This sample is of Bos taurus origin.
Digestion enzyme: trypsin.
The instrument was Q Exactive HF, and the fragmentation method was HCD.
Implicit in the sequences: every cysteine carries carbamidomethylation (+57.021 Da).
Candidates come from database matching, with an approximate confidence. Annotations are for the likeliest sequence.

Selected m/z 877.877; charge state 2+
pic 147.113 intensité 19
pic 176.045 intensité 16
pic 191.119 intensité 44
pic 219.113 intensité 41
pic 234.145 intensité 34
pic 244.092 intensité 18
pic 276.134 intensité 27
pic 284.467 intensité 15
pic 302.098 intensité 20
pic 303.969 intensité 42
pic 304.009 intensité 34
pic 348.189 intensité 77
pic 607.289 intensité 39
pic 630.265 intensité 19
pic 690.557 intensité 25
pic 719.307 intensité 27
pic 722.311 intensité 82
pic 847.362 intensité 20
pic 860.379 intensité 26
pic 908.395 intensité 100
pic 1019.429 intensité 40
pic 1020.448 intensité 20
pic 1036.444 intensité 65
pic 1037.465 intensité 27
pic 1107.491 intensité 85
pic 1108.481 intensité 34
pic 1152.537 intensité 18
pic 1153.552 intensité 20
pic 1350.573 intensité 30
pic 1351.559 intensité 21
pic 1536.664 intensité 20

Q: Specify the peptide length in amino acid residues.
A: It contains 15 residues.

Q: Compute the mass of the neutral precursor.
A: Applying (m/z − 1.00728) × 2 yields 1753.739 Da.

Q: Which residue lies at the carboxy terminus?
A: Lysine (K)

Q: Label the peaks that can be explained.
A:
y(7)	908.395
y(9)	1107.491
y(6)	722.311
y(3)	348.189
y(8)	1036.444
a(2)	191.119
b(2)	219.113
y(8)-NH3	1019.429
y(5)	607.289
y(2)	234.145
y(11)	1350.573
b(3)	276.134
b(7)	719.307
y(13)	1536.664
b(8)	847.362
int(GED)	302.098
y(1)	147.113
int(DQ)	244.092

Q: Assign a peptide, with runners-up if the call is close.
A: AFGEDQAQWDCVNSK
Certainty: 99%

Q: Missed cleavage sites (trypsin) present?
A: No, none.

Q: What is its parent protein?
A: Copine-7 (CPNE7, F1MZS0), residues 255 to 269.

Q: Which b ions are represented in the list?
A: b2, b3, b7 and b8.

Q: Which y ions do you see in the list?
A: y1, y2, y3, y5, y6, y7, y8, y9, y11 and y13.